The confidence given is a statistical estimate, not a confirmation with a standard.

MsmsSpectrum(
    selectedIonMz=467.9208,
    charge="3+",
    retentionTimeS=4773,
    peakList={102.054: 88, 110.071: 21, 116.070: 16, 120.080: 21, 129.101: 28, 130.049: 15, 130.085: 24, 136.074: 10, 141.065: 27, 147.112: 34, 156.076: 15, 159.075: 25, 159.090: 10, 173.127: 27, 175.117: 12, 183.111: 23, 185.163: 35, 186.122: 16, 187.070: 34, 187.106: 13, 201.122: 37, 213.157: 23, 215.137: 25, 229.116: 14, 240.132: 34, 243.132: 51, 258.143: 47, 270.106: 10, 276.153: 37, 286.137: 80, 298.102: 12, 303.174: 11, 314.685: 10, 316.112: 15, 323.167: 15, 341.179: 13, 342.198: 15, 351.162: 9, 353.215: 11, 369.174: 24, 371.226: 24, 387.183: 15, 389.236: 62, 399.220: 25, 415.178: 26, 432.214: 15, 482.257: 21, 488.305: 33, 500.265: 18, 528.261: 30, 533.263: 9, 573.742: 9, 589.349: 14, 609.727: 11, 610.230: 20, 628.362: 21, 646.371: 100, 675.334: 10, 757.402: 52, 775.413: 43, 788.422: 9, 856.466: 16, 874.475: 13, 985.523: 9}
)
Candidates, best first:
- ADVIEVEGTVLEK	99%
PTMs: none
Calculated mass: 1400.7399 Da
Error: +0.5 ppm
Backbone bonds with an ion: 11 of 12
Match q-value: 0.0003
Organism: Blautia producta
Order not fixed by the main ion series: A1-D2
Assigned peaks: 102.05 (E immonium), 129.10 (y1-H2O), 130.09 (y1-NH3), 147.11 (y1), 159.08 (a2), 173.13 (internal-TV-CO), 183.11 (internal-TV-H2O), 185.16 (internal-VI-CO), 187.07 (b2), 201.12 (internal-TV), 213.16 (internal-VI), 215.14 (internal-IE-CO), 229.12 (internal-EV), 243.13 (internal-IE), 258.14 (a3), 276.15 (y2), 286.14 (b3), 314.69 (y6-H2O^2), 342.20 (internal-VIE), 371.23 (y3-H2O), 387.18 (internal-VEGT), 389.24 (y3), 399.22 (b4), 415.18 (internal-EVEG), 488.31 (y4), 500.27 (a5), 528.26 (b5), 589.35 (y5), 628.36 (y6-H2O), 646.37 (y6), 757.40 (y7-H2O), 775.41 (y7), 856.47 (y8-H2O), 874.48 (y8)

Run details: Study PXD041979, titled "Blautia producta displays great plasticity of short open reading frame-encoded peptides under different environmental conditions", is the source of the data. The sample is from Blautia producta ATCC 27340 = DSM 2950. Sample details: strain: DSM 2950; genome: CP039126; material: cells; time: exponential phase; medium: YCFA; extract: low-molecular-weight fraction, basic depletion (ACN/TEAB). For digestion, trypsin was used. Which fragmentation method? HCD.